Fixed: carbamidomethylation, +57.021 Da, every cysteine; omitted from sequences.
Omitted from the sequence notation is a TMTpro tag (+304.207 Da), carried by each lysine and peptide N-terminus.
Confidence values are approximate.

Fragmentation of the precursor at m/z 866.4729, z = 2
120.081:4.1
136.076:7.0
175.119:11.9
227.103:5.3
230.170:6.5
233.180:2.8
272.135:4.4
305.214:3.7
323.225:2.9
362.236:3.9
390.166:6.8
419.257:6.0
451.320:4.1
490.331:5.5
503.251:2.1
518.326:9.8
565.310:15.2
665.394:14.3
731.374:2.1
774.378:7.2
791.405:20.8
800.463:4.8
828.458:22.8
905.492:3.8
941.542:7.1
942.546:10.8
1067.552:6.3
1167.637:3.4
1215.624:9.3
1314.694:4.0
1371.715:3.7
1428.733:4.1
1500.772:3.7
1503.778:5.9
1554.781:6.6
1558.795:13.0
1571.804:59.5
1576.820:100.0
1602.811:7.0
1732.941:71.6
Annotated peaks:
175.119 y1+
565.310 y4+
791.405 y6+
1067.552 y8+
362.236 b1+
419.257 b2+
518.326 b3+
665.394 b4+
828.458 b5+
941.542 b6+
1167.637 b8+
272.135 y2-NH3+
774.378 y6-NH3+
490.331 a3+
800.463 a5+
390.166 int. PEY
503.251 int. YIPE
120.081 immonium F
136.076 immonium Y
305.214 tag ion
Call: GGVFYIPEYLNR (prob. 99%)
PTMs: only the fixed ones; Bond coverage: 8 of 11; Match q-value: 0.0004; Source protein: Acetyl-CoA carboxylase kinase (PRKAA2, A0A9F2QYL0); Protein's organism: Python bivittatus; Precursor neutral mass: 1730.931 Da; Stretches of unproven order: P7-E8, Y9-N11

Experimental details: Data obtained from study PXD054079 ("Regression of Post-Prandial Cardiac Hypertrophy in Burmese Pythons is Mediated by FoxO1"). The sample was taken from Python bivittatus. Sample details: material: heart ventricle tissue; mixed: pooled feeding timepoints (TMT multiplex). The sample was digested using trypsin. Mass spectrometer: Q Exactive HF-X. Charge deconvolution was applied to those fragments whose charge was readable.